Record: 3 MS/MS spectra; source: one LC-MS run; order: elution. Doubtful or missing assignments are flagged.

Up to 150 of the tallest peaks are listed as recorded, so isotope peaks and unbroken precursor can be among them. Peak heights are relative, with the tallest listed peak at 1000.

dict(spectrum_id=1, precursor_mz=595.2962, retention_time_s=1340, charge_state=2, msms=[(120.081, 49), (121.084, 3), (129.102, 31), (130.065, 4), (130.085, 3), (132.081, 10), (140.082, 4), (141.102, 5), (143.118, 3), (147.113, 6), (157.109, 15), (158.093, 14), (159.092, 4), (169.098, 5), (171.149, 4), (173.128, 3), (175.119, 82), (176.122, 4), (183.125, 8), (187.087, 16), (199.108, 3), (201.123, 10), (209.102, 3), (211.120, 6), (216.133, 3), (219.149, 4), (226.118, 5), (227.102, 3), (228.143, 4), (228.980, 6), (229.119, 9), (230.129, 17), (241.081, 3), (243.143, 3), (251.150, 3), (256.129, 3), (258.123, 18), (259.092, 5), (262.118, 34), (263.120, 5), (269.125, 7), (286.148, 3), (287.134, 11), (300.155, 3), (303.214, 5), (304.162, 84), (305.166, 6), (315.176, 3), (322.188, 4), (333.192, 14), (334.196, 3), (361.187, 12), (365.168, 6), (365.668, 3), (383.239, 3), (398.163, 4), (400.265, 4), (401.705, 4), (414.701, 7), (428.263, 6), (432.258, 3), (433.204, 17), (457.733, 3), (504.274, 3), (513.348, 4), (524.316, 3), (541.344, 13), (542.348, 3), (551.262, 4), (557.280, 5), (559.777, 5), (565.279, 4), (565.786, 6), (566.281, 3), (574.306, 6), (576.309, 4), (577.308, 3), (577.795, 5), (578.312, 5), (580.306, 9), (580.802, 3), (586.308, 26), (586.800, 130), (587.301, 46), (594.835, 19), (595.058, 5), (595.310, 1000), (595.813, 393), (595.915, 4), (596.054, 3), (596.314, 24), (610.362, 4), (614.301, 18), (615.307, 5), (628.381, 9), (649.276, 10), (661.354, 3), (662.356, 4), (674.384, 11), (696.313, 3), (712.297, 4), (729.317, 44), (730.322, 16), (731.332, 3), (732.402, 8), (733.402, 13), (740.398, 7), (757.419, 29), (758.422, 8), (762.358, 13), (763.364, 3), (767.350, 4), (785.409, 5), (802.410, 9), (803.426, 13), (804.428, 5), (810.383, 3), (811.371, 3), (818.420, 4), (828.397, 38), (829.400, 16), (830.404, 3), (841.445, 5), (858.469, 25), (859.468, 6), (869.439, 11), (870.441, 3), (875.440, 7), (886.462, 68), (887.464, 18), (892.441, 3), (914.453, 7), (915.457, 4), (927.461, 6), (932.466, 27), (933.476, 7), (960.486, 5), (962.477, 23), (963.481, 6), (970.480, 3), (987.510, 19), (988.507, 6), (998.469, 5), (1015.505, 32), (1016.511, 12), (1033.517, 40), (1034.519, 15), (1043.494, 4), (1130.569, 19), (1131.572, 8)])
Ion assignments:
y1+ 175.119
y5+ 557.280
y6+ 614.301
y7++ 365.168
y8+ 828.397
y8++ 414.701
y9+ 927.461
b3+ 262.118
b4+ 361.187
y1-H2O+ 157.109
y1-NH3+ 158.093
y7-NH3+ 712.297
y8-H2O+ 810.383
y8-NH3+ 811.371
a4+ 333.192
F immonium 120.081
F immonium isotope 121.084
y1+ isotope 176.122
b3+ isotope 263.120
a4+ isotope 334.196
y7++ isotope 365.668
y6+ isotope 615.307
y8+ isotope 829.400
y8+ 2nd isotope 830.404
Best match: GGFVVDGGHSTR as its M+1 isotope (prob. 90%)

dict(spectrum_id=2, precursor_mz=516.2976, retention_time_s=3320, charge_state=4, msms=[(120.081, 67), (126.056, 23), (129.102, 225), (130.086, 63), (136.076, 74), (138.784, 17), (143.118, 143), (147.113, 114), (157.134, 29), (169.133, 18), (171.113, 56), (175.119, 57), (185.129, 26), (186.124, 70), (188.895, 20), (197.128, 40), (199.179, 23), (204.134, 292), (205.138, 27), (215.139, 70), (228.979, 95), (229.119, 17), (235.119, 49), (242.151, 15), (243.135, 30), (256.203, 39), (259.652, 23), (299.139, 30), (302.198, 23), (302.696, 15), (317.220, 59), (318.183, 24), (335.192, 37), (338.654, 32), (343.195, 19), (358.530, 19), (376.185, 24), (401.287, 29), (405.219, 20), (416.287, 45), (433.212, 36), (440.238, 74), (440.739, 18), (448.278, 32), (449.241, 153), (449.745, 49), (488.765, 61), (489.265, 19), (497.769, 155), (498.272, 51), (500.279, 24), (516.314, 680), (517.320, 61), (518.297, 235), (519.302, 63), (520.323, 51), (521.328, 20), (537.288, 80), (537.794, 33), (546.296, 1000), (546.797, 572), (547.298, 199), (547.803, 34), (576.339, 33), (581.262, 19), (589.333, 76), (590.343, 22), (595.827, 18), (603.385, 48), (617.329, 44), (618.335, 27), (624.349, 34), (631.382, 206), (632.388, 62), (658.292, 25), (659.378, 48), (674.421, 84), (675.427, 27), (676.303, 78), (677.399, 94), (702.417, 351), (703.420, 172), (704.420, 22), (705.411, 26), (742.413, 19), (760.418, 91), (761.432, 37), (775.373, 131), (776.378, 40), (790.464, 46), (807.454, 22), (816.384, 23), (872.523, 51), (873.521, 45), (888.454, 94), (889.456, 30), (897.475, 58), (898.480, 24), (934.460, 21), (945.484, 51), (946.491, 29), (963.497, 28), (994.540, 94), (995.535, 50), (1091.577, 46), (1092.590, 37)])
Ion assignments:
y1+ 147.113
y2+ 204.134
y3+ 317.220
y4+ 416.287
y7+ 659.378
y8+ 760.418
y9+ 897.475
y9++ 449.241
y10+ 994.540
y10++ 497.769
y11+ 1091.577
y11++ 546.296
y12++ 595.827
y13++ 624.349
b2+ 256.203
b4+ 518.297
b4++ 259.652
b5+ 631.382
b6+ 702.417
b8+ 872.523
y1-H2O+ 129.102
y1-NH3+ 130.086
y2-H2O+ 186.124
y8-H2O+ 742.413
y9-H2O++ 440.238
y10-H2O++ 488.765
y11-H2O++ 537.288
b4-H2O+ 500.279
b6-NH3++ 343.195
a5+ 603.385
a6+ 674.421
internal IG-CO 143.118
internal LA-CO 157.134
internal VP-CO 169.133
internal IG 171.113
internal LA 185.129
internal VP 197.128
internal DL 229.119
internal PH 235.119
internal AIG 242.151
internal FDL 376.185
F immonium 120.081
y2+ isotope 205.138
y9-H2O++ isotope 440.739
y9++ isotope 449.745
y10-H2O++ isotope 489.265
y10++ isotope 498.272
b4+ isotope 519.302
y11-H2O++ isotope 537.794
y11++ isotope 546.797
y11++ 2nd isotope 547.298
y11++ 3rd isotope 547.803
b5+ isotope 632.388
a6+ isotope 675.427
b6+ isotope 703.420
b6+ 2nd isotope 704.420
b8+ isotope 873.521
y9+ isotope 898.480
y10+ isotope 995.535
Best match: IK(+14.02)FDLAIGVPPHTGADVIGK (prob. 80%); alternatively IKFD(+14.02)LAIGVPPHTGADVIGK (prob. 5%)
The peaks do not settle the modification site.

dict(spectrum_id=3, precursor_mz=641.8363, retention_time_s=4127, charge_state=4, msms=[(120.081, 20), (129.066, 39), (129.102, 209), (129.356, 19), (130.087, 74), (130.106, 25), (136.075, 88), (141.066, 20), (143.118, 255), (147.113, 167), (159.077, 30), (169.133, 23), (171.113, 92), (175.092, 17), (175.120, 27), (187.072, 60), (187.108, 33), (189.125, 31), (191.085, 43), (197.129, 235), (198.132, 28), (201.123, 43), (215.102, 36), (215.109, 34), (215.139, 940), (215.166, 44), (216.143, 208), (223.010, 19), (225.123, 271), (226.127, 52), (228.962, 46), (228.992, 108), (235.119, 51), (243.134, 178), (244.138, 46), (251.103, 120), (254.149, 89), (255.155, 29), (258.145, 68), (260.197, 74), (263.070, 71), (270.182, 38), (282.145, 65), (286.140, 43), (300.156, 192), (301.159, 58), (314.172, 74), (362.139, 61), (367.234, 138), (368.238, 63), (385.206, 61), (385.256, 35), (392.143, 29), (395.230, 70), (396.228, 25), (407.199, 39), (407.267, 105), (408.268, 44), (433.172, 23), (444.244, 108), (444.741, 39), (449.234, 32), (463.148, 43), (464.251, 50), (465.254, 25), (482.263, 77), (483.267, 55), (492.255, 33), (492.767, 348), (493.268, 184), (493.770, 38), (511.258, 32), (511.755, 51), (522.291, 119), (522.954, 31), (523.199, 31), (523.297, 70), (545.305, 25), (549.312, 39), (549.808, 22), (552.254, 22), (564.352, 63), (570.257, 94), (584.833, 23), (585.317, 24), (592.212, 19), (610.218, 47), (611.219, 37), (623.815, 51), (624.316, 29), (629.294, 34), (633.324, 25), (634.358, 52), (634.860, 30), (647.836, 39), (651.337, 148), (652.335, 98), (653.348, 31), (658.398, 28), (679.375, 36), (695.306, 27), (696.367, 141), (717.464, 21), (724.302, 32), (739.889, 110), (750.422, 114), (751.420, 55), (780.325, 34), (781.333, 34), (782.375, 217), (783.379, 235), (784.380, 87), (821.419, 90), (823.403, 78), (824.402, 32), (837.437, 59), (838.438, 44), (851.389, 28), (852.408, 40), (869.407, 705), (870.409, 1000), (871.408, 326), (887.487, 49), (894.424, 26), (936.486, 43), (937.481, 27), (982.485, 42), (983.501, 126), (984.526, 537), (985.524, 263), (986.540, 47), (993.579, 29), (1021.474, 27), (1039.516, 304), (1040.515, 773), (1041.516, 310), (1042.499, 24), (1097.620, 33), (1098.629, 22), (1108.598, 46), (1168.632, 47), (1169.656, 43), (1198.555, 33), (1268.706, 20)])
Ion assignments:
y1+ 175.120
y4+ 564.352
y5+ 679.375
y6+ 750.422
y7+ 887.487
y7++ 444.244
y8+ 984.526
y8++ 492.767
y9+ 1097.620
y9++ 549.312
y10+ 1168.632
y10++ 584.833
b3+ 407.199
b4+ 570.257
b7+ 823.403
b8+ 936.486
b4-H2O+ 552.254
a2+ 251.103
Y immonium 136.075
y7++ isotope 444.741
y8++ isotope 493.268
y8++ 2nd isotope 493.770
y6+ isotope 751.420
b7+ isotope 824.402
b8+ isotope 937.481
y8+ isotope 985.524
y9+ isotope 1098.629
Best match: DYKYPVGLMDVIAIPHADLYLR as its M+2 isotope (prob. 90%)

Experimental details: Sample details: organism: Metallosphaera javensis; material: whole cells; treatment: none (host monoculture). The protease used was trypsin. Spectra from Orbitrap Exploris 480, fragmentation method HCD.